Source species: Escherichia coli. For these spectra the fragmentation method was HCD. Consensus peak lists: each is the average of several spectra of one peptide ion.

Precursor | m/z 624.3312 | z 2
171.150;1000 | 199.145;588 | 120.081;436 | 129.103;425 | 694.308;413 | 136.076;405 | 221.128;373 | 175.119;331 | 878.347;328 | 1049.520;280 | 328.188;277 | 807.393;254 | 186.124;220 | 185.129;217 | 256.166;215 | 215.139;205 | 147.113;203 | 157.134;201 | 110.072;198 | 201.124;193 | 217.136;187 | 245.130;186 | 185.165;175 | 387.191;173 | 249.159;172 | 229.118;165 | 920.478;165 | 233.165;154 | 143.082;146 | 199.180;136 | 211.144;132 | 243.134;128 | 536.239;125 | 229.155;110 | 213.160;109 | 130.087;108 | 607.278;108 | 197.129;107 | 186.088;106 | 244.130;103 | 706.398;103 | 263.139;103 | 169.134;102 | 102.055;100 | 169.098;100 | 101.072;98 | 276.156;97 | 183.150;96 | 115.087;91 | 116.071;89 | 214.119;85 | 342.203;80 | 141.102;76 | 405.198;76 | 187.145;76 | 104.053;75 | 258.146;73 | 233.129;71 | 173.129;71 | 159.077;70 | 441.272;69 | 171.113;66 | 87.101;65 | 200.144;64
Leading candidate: VVELISAMEEK [almost certain, 99%]
Modifications: none
Monoisotopic mass: 1246.6479 Da
Matched intensity: 41%
Protein's organism: Escherichia coli
Explained peaks:
102.055 imm E
104.053 imm M
129.103 y1-H2O
130.087 y1-NH3
147.113 y1
171.150 a2
199.145 b2
200.144 b2+i
258.146 y2-H2O
276.156 y2
328.188 b3
342.203 internal VEL
387.191 y3-H2O
405.198 y3
441.272 b4
536.239 y4
607.278 y5
694.308 y6
807.393 y7
920.478 y8
1049.520 y9